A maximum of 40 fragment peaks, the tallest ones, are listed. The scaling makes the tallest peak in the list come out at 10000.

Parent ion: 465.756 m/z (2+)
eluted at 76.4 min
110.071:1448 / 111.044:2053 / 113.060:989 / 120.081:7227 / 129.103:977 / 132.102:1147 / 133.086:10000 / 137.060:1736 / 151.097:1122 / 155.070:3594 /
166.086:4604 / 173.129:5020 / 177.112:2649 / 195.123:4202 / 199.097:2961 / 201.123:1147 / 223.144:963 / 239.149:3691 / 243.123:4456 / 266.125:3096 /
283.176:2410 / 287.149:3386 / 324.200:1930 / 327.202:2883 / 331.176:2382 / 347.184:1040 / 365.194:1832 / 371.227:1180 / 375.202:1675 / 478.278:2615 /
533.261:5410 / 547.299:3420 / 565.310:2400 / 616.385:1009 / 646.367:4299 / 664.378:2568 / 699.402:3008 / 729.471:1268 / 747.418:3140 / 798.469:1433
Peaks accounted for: 110.071 Imm-H | 120.081 Imm-F | 166.086 y1 | 266.125 b2 | 347.184 b3-H2O | 365.194 b3 | 478.278 b4 | 547.299 b5-H2O | 565.310 b5 | 646.367 b6-H2O | 664.378 b6 | 747.418 b7-H2O
Peptide call: HQVISVTF (firm)
Chemical formula: C43H67N11O12 | Monoisotopic mass: 929.4971 Da | Backbone bonds with an ion: 6 of 7 | Protein match: Spliceosome associated factor 3, U4/U6 recycling protein (SART3, Q15020) | Residues: 396-403 | Neutral mass: 929.497 Da

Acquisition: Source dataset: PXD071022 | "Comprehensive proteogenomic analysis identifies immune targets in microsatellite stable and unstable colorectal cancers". The sample analysed here came from Homo sapiens. These peptides were analyzed without prior protease digestion. These spectra were measured on Orbitrap Ascend.